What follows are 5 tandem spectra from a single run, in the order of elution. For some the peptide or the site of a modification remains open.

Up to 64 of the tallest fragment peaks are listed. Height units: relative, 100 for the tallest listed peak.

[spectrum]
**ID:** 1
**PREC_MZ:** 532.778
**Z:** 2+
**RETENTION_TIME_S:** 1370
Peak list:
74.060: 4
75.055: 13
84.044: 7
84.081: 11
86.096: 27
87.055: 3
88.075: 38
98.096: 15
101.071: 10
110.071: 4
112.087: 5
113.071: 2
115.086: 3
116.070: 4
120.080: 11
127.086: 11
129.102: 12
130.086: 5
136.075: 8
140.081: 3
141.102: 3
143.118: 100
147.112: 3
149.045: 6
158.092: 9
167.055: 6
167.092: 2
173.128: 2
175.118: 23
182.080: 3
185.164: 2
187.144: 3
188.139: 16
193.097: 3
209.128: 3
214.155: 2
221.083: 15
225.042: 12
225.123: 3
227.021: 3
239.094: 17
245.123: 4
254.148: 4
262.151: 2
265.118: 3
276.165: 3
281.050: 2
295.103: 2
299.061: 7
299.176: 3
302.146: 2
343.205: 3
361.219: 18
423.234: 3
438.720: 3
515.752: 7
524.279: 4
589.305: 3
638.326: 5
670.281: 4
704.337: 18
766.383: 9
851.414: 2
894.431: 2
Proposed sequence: [Carbamidomethyl]-RFVEDVSR - likely / RFVE[Carbamidomethyl]DVSR - long shot
The doubt is over which residue is modified.
Peak assignments for the first candidate: imm. E-18 at 84.04; imm. R-17 at 112.09; imm. F at 120.08; y1-17 at 158.09; y1 at 175.12; y2-17 at 245.12; y2 at 262.15; y3-18 at 343.21; y3 at 361.22; b4 at 589.31; b5 at 704.34; y7 at 851.41

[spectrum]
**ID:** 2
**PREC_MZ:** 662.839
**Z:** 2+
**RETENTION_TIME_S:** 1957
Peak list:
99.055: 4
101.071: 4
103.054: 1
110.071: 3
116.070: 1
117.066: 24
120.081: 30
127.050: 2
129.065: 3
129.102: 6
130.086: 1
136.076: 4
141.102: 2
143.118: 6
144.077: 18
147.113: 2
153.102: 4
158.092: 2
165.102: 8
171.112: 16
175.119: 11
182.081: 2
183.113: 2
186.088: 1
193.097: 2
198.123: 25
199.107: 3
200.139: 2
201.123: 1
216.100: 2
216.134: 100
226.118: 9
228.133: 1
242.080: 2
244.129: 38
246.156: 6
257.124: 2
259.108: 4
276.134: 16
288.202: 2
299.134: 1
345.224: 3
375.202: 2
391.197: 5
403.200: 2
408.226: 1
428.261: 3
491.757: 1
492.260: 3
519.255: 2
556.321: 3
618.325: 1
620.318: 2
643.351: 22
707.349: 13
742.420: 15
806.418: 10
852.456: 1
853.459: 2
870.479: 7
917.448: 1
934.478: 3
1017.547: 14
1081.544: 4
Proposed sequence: [Carbamidomethyl]-SVFQVSQM[Oxidation]VAR - likely
Peak assignments: imm. Q at 101.07; a1 at 117.07; imm. F at 120.08; int(VA-28) at 143.12; y1-17 at 158.09; int(VA) at 171.11; y1 at 175.12; int(QV-28) at 200.14; int(SQ) at 216.10; a2 at 216.13; b2-18 at 226.12; int(QV) at 228.13; b2 at 244.13; y2 at 246.16; int(FQ) at 276.13; y3 at 345.22; int(VFQ) at 375.20; b3 at 391.20; y4-64 at 428.26; y4 at 492.26; b4 at 519.26; y5-64 at 556.32; b5 at 618.33; y5 at 620.32; y6-64 at 643.35; y6 at 707.35; y7-64 at 742.42; y7 at 806.42; y8-64 at 870.48; y8-17 at 917.45; y8 at 934.48; y9-64 at 1017.55; y9 at 1081.54

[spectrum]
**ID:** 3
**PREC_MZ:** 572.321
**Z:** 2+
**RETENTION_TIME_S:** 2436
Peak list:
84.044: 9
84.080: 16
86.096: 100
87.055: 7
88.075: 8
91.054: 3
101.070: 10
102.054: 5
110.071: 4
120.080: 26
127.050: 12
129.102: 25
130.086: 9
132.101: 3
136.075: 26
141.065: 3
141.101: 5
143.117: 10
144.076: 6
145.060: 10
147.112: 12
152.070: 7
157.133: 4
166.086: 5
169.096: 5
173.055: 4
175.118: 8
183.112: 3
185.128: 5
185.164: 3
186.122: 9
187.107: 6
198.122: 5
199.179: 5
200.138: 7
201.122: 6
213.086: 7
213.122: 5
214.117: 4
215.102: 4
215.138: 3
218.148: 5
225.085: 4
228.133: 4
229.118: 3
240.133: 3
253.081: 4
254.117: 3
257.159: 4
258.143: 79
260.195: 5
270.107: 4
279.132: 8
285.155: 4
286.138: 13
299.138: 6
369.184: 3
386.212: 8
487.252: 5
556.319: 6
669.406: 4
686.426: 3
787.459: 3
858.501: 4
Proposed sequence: [Carbamidomethyl]-DLASVNNLLK - toss-up
Peak assignments: imm. K-17 at 84.08; imm. L/I at 86.10; imm. N at 87.06; y1-18 at 129.10; y1-17 at 130.09; a1 at 145.06; y1 at 147.11; b1 at 173.06; a2 at 258.14; y2 at 260.20; b2 at 286.14; y7 at 787.46; y8 at 858.50

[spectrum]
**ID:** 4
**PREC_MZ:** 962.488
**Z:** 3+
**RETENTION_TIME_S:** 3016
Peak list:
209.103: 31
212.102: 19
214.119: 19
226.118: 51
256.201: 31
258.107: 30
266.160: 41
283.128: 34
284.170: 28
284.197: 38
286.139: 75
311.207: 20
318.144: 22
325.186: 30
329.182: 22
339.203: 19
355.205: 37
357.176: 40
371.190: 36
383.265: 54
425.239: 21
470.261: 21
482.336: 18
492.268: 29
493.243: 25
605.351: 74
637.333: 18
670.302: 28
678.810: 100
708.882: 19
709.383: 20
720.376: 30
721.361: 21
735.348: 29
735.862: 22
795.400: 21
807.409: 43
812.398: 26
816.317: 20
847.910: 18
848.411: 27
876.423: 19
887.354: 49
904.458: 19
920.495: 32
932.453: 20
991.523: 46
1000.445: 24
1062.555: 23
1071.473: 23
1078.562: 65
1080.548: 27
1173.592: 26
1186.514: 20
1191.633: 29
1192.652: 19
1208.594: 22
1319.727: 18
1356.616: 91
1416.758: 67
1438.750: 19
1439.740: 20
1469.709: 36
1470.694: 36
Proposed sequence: VADALANAAGHLDDLPGALSALSDLHAHK, carrying a sodium ion in place of a proton (+21.982 Da) at an undetermined site - very likely
Peak assignments: int(HA) at 209.10; int(PGA) at 226.12; int(ADA) at 258.11; y2-18 at 266.16; y2 at 284.17; b3 at 286.14; a4 at 329.18; int(LPGA) at 339.20; y3 at 355.21; b4 at 357.18; int(ADAL) at 371.19; b5 at 470.26; y4 at 492.27; y5 at 605.35; b7-18 at 637.33; b14-17^2+ at 670.30; b14^2+ at 678.81; y14^2+ at 708.88; y14^2+ 13C at 709.38; y6 at 720.38; b15^2+ at 735.35; y7 at 807.41; b17^2+ at 812.40; b18^2+ at 847.91; b18^2+ 13C at 848.41; b19^2+ at 904.46; y8 at 920.50; y9 at 991.52; y10 at 1078.56; y21^2+ at 1080.55; y11 at 1191.63; y24^2+ at 1208.59; b14 at 1356.62; y14 at 1416.76; b15 at 1469.71

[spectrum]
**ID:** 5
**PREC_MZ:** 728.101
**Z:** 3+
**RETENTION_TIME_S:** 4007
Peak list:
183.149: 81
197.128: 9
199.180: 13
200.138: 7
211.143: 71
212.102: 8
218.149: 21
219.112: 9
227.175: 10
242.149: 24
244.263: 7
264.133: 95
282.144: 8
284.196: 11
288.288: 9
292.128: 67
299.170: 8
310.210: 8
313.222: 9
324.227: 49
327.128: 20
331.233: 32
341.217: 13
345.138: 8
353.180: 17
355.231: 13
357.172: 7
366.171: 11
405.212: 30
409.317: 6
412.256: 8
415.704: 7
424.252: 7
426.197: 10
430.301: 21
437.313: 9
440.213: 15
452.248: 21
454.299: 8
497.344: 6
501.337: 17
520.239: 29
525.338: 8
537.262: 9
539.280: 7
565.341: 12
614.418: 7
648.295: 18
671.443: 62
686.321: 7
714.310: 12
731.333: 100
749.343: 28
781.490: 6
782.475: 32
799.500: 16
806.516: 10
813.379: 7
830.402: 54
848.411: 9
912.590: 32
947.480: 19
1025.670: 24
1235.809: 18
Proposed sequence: [Carbamidomethyl]-AYLDQTVVPILLQGLAVLAK - likely
Peak assignments: int(PI-28) at 183.15; int(VP) at 197.13; int(IL-28) at 199.18; y2-18 at 200.14; int(PI) at 211.14; y2 at 218.15; int(IL) at 227.18; int(LQ) at 242.15; a2 at 264.13; int(LAV) at 284.20; b2 at 292.13; int(LQG) at 299.17; int(VPI) at 310.21; y3-18 at 313.22; int(PIL) at 324.23; int(DQT-18) at 327.13; y3 at 331.23; int(GLAV) at 341.22; int(DQT) at 345.14; int(LLQ) at 355.23; b3 at 405.21; int(LLQG) at 412.26; y4 at 430.30; int(PILL) at 437.31; y5 at 501.34; b4 at 520.24; y6 at 614.42; b5 at 648.30; y7 at 671.44; b6-18 at 731.33; b6 at 749.34; y8-17 at 782.48; y8 at 799.50; b7-18 at 830.40; b7 at 848.41; y9 at 912.59; b8 at 947.48; y10 at 1025.67; y12 at 1235.81

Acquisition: Experimental condition: genotype: wild type. Cleavage enzyme: trypsin. Frag. method: HCD.